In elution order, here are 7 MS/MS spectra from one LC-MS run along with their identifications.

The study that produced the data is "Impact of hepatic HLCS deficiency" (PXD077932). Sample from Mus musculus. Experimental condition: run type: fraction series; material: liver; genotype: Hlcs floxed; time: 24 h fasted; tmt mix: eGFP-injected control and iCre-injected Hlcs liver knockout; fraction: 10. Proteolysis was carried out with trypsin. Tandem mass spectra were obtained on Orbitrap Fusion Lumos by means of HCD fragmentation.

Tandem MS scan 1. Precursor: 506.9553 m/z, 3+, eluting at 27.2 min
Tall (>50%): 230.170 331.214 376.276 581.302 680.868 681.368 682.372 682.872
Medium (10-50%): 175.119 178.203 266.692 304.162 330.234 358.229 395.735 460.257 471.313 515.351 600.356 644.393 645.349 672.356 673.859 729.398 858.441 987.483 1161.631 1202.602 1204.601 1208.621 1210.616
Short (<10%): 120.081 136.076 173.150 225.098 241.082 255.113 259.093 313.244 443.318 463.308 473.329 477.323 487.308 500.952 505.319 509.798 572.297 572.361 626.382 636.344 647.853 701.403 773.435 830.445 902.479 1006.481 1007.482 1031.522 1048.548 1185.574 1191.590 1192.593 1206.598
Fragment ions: {"376.276": "y1", "266.692": "y2^2+", "331.214": "y3^2+", "395.735": "y4^2+", "460.257": "y5^2+", "1048.548": "y6", "1161.631": "y7", "358.229": "b1", "471.313": "b2", "600.356": "b3", "729.398": "b4", "858.441": "b5", "987.483": "b6", "572.297": "b7^2+", "515.351": "y2-17", "644.393": "y3-17", "773.435": "y4-17", "902.479": "y5-17", "1031.522": "y6-17", "330.234": "a1", "443.318": "a2", "572.361": "a3", "701.403": "a4", "830.445": "a5", "500.952": "precursor-18^3+", "230.170": "whole tag"}
Proposed peptide: [TMT6plex]-QLEEEERK[TMT6plex]
How sure: 99%
PTMs: a TMT 6/10/11-plex tag on the N-terminus and a TMT 6/10/11-plex tag on K8
Molecular formula: C59[13C]8H113N15[15N]2O22
Explained intensity: 47%
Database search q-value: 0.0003
Source protein: M-phase phosphoprotein 6 (Mphosph6, Q9D1Q1)
Protein positions: 30-37
Neutral mass: 1517.844 Da

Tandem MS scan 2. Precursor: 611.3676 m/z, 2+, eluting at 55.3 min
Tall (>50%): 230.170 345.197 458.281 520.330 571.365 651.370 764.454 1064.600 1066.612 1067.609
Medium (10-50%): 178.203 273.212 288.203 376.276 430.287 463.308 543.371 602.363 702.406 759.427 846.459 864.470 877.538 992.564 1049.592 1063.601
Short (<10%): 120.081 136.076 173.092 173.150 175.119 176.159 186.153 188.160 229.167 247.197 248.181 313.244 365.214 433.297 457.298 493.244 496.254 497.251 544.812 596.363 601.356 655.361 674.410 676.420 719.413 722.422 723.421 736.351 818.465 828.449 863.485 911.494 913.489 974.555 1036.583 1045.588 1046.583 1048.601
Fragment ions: {"376.276": "y1", "463.308": "y2", "520.330": "y3", "651.370": "y4", "764.454": "y5", "877.538": "y6", "345.197": "b1", "458.281": "b2", "571.365": "b3", "702.406": "b4", "759.427": "b5", "846.459": "b6", "828.449": "b6-18", "430.287": "a2", "543.371": "a3", "674.410": "a4", "818.465": "a6", "602.363": "precursor-18^2+", "230.170": "whole tag"}
Proposed peptide: [TMT6plex]-DLLMGSK[TMT6plex]
How sure: 99%
PTMs: a TMT 6/10/11-plex tag on the N-terminus and a TMT 6/10/11-plex tag on K7
Molecular formula: C48[13C]8H98N10[15N]2O15S
Explained intensity: 62%
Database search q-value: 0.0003
Source protein: Choline dehydrogenase, mitochondrial (Chdh, Q8BJ64)
Protein positions: 78-84
Neutral mass: 1220.721 Da

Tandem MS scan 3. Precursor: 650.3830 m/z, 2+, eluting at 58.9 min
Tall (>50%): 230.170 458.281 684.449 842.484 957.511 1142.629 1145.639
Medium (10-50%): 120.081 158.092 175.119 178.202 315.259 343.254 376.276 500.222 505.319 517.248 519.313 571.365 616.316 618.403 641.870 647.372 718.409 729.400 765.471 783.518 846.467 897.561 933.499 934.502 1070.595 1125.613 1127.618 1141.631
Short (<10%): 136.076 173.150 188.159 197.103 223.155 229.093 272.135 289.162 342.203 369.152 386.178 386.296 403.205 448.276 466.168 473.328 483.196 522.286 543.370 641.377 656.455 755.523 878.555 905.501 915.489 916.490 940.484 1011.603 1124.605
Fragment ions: {"175.119": "y1", "289.162": "y3", "403.205": "y4", "517.248": "y5", "616.316": "y6", "729.400": "y7", "842.484": "y8", "957.511": "y9", "343.254": "b1", "458.281": "b2", "571.365": "b3", "684.449": "b4", "783.518": "b5", "897.561": "b6", "1011.603": "b7", "158.092": "y1-17", "272.135": "y3-17", "386.178": "y4-17", "500.222": "y5-17", "940.484": "y9-17", "315.259": "a1", "543.370": "a3", "656.455": "a4", "755.523": "a5", "641.377": "precursor-18^2+", "641.870": "precursor-17^2+", "229.093": "internal-NN", "342.203": "internal-DIL", "230.170": "whole tag"}
Proposed peptide: [TMT6plex]-IDILVNNGGR
How sure: 99%
PTMs: a TMT 6/10/11-plex tag on the N-terminus
Molecular formula: C53[13C]4H99N16[15N]O17
Explained intensity: 58%
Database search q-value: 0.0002
Source protein: Dehydrogenase/reductase SDR family member 7 (Dhrs7, Q9CXR1)
Protein positions: 132-141
Neutral mass: 1298.751 Da
Apparently also in the isolation window: [TMT6plex]-AFAQAQSHIFIEK[TMT6plex], charge 3, m/z 650.04; its peaks: y1 376.276, b2 448.276, y2 505.319, b3 519.313, y3 618.403, b4 647.372, b5 718.409, y4 765.471, b6 846.467, y5 878.555, b7 933.499

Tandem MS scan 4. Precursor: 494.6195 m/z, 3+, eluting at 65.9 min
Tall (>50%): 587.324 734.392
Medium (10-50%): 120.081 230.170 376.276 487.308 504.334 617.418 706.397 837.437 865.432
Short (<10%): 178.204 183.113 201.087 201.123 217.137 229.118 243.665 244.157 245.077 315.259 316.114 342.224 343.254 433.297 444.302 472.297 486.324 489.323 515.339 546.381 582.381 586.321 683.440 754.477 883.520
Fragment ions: {"376.276": "y1", "504.334": "y2", "617.418": "y3", "343.254": "b1", "472.297": "b2", "587.324": "b3", "734.392": "b4", "865.432": "b5", "486.324": "y2-18", "487.308": "y2-17", "244.157": "y2-17^2+", "315.259": "a1", "444.302": "a2", "706.397": "a4", "837.437": "a5", "245.077": "internal-ED", "120.081": "imm(F)", "230.170": "whole tag"}
Proposed peptide: [TMT6plex]-LEDFMIQK[TMT6plex]
How sure: 99%
PTMs: a TMT 6/10/11-plex tag on the N-terminus and a TMT 6/10/11-plex tag on K8
Molecular formula: C62[13C]8H114N12[15N]2O18S
Explained intensity: 89%
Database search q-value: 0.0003
Neutral mass: 1480.837 Da

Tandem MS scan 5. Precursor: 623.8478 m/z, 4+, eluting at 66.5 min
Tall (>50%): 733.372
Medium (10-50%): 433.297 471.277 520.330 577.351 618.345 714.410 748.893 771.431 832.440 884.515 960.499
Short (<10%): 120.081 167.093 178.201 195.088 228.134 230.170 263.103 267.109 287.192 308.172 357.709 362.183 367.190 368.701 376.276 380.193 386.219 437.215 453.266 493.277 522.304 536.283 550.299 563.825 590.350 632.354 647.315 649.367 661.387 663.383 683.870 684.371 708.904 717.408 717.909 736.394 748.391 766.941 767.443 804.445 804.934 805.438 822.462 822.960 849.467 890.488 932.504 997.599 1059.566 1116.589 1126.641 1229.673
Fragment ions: {"376.276": "y1", "433.297": "y2", "520.330": "y3", "577.351": "y4", "714.410": "y5", "357.709": "y5^2+", "771.431": "y6", "386.219": "y6^2+", "884.515": "y7", "997.599": "y8", "1126.641": "y9", "563.825": "y9^2+", "632.354": "y10^2+", "717.408": "y12^2+", "766.941": "y13^2+", "287.192": "b1", "471.277": "b3", "618.345": "b4", "733.372": "b5", "832.440": "b6", "960.499": "b7", "1059.566": "b8", "1116.589": "b9", "1229.673": "b10", "683.870": "b11^2+", "748.391": "b12^2+", "804.934": "b13^2+", "822.462": "y14-17^2+", "453.266": "b3-18", "590.350": "a4", "804.445": "a6", "932.504": "a7", "167.093": "internal-GH-28", "195.088": "internal-GH", "228.134": "internal-VQ", "263.103": "internal-FD", "267.109": "internal-HE", "308.172": "internal-GLH", "362.183": "internal-LHE-18", "380.193": "internal-LHE", "437.215": "internal-GLHE", "493.277": "internal-LHEL", "120.081": "imm(F)", "230.170": "whole tag", "684.371": "b11^2+ isotope", "717.909": "y12^2+ isotope", "748.893": "b12^2+ isotope", "767.443": "y13^2+ isotope", "822.960": "y14-17^2+ isotope"}
Proposed peptide: [TMT6plex]-GPSFDVQVGLHELLGHGSGK[TMT6plex]
How sure: 99%
PTMs: a TMT 6/10/11-plex tag on the N-terminus and a TMT 6/10/11-plex tag on K20
Molecular formula: C106[13C]8H180N28[15N]2O32
Explained intensity: 91%
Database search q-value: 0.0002
Neutral mass: 2491.362 Da

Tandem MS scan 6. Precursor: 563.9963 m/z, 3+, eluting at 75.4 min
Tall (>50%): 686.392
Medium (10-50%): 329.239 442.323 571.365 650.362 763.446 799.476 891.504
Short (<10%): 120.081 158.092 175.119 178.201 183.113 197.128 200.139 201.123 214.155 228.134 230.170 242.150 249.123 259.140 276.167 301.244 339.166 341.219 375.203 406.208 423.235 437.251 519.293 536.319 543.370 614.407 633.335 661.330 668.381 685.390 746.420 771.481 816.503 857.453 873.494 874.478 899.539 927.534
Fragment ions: {"175.119": "y1", "276.167": "y2", "423.235": "y3", "536.319": "y4", "650.362": "y5", "763.446": "y6", "891.504": "y7", "329.239": "b1", "442.323": "b2", "571.365": "b3", "686.392": "b4", "799.476": "b5", "927.534": "b6", "158.092": "y1-17", "259.140": "y2-17", "406.208": "y3-17", "519.293": "y4-17", "633.335": "y5-17", "746.420": "y6-17", "873.494": "y7-18", "874.478": "y7-17", "437.251": "y7-18^2+", "668.381": "b4-18", "301.244": "a1", "543.370": "a3", "771.481": "a5", "899.539": "a6", "200.139": "internal-LN-28", "214.155": "internal-IQ-28", "228.134": "internal-LN", "242.150": "internal-IQ", "249.123": "internal-FT", "341.219": "internal-LNL", "375.203": "internal-NLF", "120.081": "imm(F)", "230.170": "whole tag"}
Proposed peptide: [TMT6plex]-VLEDIQLNLFTR
How sure: 99%
PTMs: a TMT 6/10/11-plex tag on the N-terminus
Molecular formula: C74[13C]4H129N18[15N]O22
Explained intensity: 92%
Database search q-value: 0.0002
Source protein: Bifunctional glutamate/proline--tRNA ligase (Eprs1, Q8CGC7)
Protein positions: 1404-1415
Neutral mass: 1688.967 Da

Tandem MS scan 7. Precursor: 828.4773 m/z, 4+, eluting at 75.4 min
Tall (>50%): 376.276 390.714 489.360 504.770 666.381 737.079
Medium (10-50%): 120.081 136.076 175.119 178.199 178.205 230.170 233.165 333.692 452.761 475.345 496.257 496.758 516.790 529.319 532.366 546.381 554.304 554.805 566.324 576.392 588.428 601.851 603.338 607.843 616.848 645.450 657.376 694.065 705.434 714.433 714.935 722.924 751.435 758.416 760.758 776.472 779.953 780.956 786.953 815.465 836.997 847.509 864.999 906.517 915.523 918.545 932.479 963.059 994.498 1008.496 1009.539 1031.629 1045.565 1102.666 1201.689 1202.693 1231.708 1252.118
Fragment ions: {"376.276": "y1", "489.360": "y2", "576.392": "y3", "705.434": "y4", "776.472": "y5", "847.509": "y6", "918.545": "y7", "1031.629": "y8", "1102.666": "y9", "1231.708": "y10", "452.761": "b4^2+", "516.790": "b5^2+", "566.324": "b6^2+", "616.848": "b7^2+", "666.381": "b8^2+", "722.924": "b9^2+", "751.435": "b10^2+", "786.953": "b11^2+", "815.465": "b12^2+", "864.999": "b13^2+", "915.523": "b14^2+", "694.065": "b16^3+", "737.079": "b17^3+", "760.758": "b18^3+", "607.843": "b7-18^2+", "657.376": "b8-18^2+", "906.517": "b14-18^2+", "963.059": "b15-18^2+", "230.170": "whole tag"}
Proposed peptide: [TMT6plex]-SK[TMT6plex]DDQVTVIGAGVTLHEALAAAESLK[TMT6plex]
How sure: 99%
PTMs: a TMT 6/10/11-plex tag on the N-terminus, a TMT 6/10/11-plex tag on K2 and a TMT 6/10/11-plex tag on K26
Molecular formula: C137[13C]12H251N34[15N]3O46
Explained intensity: 52%
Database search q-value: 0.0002
Source protein: Transketolase (Tkt, P40142)
Protein positions: 498-523
Neutral mass: 3309.880 Da